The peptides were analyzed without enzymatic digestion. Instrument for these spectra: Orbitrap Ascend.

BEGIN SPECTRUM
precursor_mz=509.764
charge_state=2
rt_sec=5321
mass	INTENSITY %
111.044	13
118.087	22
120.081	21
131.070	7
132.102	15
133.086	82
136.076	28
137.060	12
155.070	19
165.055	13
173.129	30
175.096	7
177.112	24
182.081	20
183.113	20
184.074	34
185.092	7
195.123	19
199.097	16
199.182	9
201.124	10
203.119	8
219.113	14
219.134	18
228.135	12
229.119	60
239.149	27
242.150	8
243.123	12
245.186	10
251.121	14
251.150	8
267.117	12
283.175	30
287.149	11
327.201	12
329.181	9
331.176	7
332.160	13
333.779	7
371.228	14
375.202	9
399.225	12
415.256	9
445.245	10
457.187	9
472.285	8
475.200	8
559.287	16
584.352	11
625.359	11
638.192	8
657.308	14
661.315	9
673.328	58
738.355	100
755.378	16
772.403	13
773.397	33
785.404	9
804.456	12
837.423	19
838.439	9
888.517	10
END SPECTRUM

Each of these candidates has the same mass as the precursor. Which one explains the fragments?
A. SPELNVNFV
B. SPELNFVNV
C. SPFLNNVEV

C: SPFLNNVEV.

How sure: 0.99
Fragment matches:
y1	118.087
b2	185.092
b3	332.160
b4	445.245
b5	559.287
b6	673.328
b7	772.403
y2-H2O	229.119
b7-NH3	755.378
int. FLN	375.202
imm F	120.081